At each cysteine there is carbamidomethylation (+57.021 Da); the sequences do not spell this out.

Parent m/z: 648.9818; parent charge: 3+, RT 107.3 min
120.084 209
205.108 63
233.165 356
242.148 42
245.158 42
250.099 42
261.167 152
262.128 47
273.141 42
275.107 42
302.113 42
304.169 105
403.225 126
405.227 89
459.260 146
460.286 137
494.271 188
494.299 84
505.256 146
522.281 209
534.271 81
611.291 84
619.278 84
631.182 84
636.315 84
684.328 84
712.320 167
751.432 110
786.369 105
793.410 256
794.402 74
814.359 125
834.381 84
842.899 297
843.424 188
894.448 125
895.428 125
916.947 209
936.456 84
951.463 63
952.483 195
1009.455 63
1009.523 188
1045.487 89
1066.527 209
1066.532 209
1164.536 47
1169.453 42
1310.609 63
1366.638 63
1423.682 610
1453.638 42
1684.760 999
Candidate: LFGGFGGGWGGPCHVGGLGR, probability 90%
Modifications: only the fixed ones
Formula: C88H125N27O22S
Calculated mass: 1943.9213 Da
Share of listed intensity explained: 52%
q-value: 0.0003
From protein: PH domain-containing protein (D915_006093, A0A4E0R885)
What each peak is: 120.084: imm F; 233.165: a2; 459.260: y5; 505.256: y10^2+; 522.281: b5; 611.291: y19^3+; 636.315: b7; 834.381: y18-NH3^2+; 842.899: y18^2+; 936.456: b10; 952.483: y9; 1009.523: y10; 1066.527: y11; 1366.638: y14; 1423.682: y15; 1684.760: y18

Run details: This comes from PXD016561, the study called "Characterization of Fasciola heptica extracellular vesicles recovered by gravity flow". In terms of species, the sample is from Fasciola hepatica. The study characterises the protein cargo of extracellular vesicles released in vitro by adult Fasciola hepatica and isolated by a gravity flow dialysis method, comparing it with vesicles from differential centrifugation, and tests their immunomodulatory effects on murine dendritic cells. The deposited data are a shotgun proteomics identification of the gravity-flow vesicles. Conditions of this sample: material: extracellular vesicles from excretory-secretory products; time: adult stage, 5 h culture; extract: gravity flow dialysis isolation. Digestion protease: trypsin.